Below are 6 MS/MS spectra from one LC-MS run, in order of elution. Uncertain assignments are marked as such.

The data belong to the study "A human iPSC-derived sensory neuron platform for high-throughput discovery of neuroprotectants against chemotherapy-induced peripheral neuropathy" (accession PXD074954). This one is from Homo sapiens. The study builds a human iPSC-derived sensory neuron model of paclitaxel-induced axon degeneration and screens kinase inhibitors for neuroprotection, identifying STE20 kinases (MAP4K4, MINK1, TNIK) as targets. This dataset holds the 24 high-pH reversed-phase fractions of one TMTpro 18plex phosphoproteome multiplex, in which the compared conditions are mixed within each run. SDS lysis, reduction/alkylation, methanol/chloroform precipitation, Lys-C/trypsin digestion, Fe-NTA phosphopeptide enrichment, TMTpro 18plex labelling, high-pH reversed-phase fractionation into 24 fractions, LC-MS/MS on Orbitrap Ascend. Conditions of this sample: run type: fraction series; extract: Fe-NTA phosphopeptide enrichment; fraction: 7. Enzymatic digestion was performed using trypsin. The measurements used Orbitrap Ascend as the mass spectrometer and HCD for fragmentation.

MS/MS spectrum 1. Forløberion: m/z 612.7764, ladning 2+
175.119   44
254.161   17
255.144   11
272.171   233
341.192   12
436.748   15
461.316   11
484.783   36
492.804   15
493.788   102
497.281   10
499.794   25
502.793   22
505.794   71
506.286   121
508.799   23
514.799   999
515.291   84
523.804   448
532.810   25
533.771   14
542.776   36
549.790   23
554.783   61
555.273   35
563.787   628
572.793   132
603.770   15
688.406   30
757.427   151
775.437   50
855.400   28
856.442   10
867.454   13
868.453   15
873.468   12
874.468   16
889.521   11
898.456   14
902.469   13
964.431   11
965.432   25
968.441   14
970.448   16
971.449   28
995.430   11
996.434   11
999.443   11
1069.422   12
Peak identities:
prec-H3PO4²⁺: 563.787
y2: 272.171
y1: 175.119
b4-H3PO4: 688.406
b5-H3PO4: 855.400
y2-H2O: 254.161
prec-H2O²⁺: 603.770
y3-H3PO4: 341.192
y2-NH3: 255.144
b1: 461.316
Proposed peptide: (tmtpro)-RS(ph)ASS(ph)PR, toss-up / (tmtpro)-RSAS(ph)S(ph)PR, toss-up
The fragments leave the site open.

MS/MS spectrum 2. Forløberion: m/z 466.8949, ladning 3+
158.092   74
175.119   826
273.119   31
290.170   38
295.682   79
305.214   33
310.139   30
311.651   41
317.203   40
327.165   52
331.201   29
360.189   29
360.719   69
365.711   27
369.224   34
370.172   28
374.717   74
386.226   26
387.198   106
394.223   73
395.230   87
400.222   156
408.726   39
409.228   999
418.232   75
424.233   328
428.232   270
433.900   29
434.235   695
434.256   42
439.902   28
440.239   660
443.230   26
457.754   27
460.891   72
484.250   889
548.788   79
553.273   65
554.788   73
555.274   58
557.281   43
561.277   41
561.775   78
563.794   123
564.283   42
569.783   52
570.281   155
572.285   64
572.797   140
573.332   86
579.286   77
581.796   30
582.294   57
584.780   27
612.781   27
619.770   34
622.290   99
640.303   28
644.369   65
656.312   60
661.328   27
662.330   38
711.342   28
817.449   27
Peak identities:
b5-H3PO4²⁺: 409.228
y4: 484.250
y1: 175.119
prec-H3PO4³⁺: 434.235
b8-H3PO4²⁺: 563.794
y3: 387.198
b2-NH3: 573.332
b2²⁺: 295.682
b4²⁺: 374.717
y1-NH3: 158.092
prec-H2O³⁺: 460.891
b3-NH3: 644.369
y5-H3PO4: 553.273
b1: 434.256
whole tag: 305.214
y2-NH3: 273.119
internal PPD: 310.139
b3²⁺: 331.201
y6-H3PO4: 640.303
y7-H3PO4: 711.342
y3-NH3: 370.172
b4-H2O²⁺: 365.711
b6-H3PO4²⁺: 457.754
b8²⁺: 612.781
b5-H3PO4: 817.449
Proposed peptide: (tmtpro)-ERASS(ph)PPDR, very likely / (tmtpro)-ERAS(ph)SPPDR, long shot
The fragments leave the site open.

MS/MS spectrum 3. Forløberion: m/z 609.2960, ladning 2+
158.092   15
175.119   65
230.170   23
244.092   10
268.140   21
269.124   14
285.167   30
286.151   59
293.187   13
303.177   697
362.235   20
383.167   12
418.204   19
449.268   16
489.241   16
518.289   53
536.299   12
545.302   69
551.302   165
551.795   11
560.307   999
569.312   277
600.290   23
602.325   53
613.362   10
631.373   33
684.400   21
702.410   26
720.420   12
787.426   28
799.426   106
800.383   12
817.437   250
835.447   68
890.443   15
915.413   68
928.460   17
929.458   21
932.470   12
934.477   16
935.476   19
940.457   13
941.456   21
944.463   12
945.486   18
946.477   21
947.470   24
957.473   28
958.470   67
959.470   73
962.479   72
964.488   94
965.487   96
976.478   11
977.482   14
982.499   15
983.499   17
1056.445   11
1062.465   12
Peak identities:
prec-H3PO4²⁺: 560.307
y2: 303.177
b6-H3PO4: 817.437
b6: 915.413
y1: 175.119
y2-NH3: 286.151
y5: 602.325
b3-H3PO4: 518.289
b4-H3PO4: 631.373
y2-H2O: 285.167
b5-H3PO4: 702.410
prec-H2O²⁺: 600.290
b1: 362.235
y3: 418.204
b7-H3PO4: 945.486
y4: 489.241
b2: 449.268
y1-NH3: 158.092
b5: 800.383
internal DQ: 244.092
Proposed peptide: (tmtpro)-GSS(ph)LADQR, near certain

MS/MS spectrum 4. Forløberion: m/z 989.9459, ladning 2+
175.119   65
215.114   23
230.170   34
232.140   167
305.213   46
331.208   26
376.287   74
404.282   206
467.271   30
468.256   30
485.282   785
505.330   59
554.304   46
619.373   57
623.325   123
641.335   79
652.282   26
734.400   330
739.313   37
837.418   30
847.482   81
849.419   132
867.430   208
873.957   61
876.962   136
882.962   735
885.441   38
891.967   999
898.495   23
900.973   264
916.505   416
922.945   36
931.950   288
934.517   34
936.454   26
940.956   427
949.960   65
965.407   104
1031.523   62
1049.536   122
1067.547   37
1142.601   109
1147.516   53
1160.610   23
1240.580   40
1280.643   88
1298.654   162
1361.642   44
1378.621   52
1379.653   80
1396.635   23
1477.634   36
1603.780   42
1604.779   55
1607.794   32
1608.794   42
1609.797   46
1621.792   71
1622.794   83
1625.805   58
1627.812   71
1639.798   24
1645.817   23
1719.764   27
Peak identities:
y5: 485.282
prec-H3PO4²⁺: 940.956
b6-H3PO4: 916.505
b4: 734.400
y9-H3PO4: 867.430
b1: 404.282
y2: 232.140
b8-H3PO4: 1142.601
y9: 965.407
b5: 847.482
y7-H3PO4: 641.335
a1: 376.287
y1: 175.119
b2: 505.330
b3: 619.373
y11-H3PO4: 1147.516
whole tag: 305.213
y6-H3PO4: 554.304
b8: 1240.580
y7: 739.313
y14-H3PO4: 1477.634
y5-NH3: 468.256
y3: 331.208
y6: 652.282
y2-NH3: 215.114
b10-H3PO4: 1396.635
Proposed peptide: (tmtpro)-VTNDIS(ph)PESS(ph)PGVGR, near certain

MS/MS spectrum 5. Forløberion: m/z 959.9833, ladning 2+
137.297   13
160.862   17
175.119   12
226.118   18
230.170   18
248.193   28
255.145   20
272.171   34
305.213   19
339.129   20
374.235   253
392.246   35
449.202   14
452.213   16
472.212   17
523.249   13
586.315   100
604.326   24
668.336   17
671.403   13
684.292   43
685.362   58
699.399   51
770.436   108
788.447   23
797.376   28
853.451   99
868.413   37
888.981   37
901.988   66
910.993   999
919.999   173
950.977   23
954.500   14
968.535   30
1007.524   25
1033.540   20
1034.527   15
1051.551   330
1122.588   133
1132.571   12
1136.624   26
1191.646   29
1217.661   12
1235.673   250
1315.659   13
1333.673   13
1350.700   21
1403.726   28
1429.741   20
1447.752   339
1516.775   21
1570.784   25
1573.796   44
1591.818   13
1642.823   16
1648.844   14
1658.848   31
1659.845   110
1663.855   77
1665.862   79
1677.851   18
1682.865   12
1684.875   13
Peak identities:
prec-H3PO4²⁺: 910.993
y14: 1447.752
y10: 1051.551
y12: 1235.673
y11: 1122.588
b5-H3PO4: 770.436
b3-H3PO4: 586.315
y8: 853.451
y6: 685.362
b4-H3PO4: 699.399
b3: 684.292
b5: 868.413
y2: 272.171
b7-H3PO4: 968.535
b4: 797.376
b9-H3PO4: 1136.624
prec-H2O²⁺: 950.977
y13: 1350.700
y14-H2O: 1429.741
y10-H2O: 1033.540
y2-NH3: 255.145
whole tag: 305.213
internal PQ: 226.118
b1: 472.212
y6-NH3: 668.336
y10-NH3: 1034.527
y9: 954.500
y13-NH3: 1333.673
y1: 175.119
y12-H2O: 1217.661
Proposed peptide: (tmtpro)-S(ph)PDLAPTPAPQSTPR, near certain

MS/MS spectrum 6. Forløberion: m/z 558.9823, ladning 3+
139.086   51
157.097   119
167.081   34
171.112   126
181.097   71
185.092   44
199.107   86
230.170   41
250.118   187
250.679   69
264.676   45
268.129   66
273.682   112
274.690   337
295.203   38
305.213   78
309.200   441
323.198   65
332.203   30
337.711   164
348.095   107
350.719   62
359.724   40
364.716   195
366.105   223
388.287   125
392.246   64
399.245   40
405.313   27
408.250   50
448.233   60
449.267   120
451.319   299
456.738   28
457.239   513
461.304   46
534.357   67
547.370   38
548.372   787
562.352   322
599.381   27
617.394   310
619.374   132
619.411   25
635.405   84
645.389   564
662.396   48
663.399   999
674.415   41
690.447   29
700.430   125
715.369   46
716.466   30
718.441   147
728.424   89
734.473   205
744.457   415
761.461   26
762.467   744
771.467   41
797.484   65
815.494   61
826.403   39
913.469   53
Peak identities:
b4: 663.399
y2: 548.372
b5: 762.467
b4-H2O: 645.389
y5²⁺: 457.239
y3-H3PO4²⁺: 309.200
b5-H2O: 744.457
y2²⁺: 274.690
b3: 562.352
y3-H3PO4: 617.394
y1: 451.319
internal PTS(ph): 366.105
a5: 734.473
y4-H3PO4: 718.441
internal GL: 171.112
b2: 449.267
internal PTS(ph)-H2O: 348.095
internal PT: 199.107
a4: 635.405
whole tag: 305.213
internal PT-H2O: 181.097
a3: 534.357
b1: 392.246
y5-H3PO4: 815.494
y5-H2O²⁺: 448.233
y5: 913.469
y5-H3PO4²⁺: 408.250
y3: 715.369
y4-H3PO4²⁺: 359.724
Proposed peptide: (tmtpro)-SGLTVPTS(ph)PK(tmtpro), near certain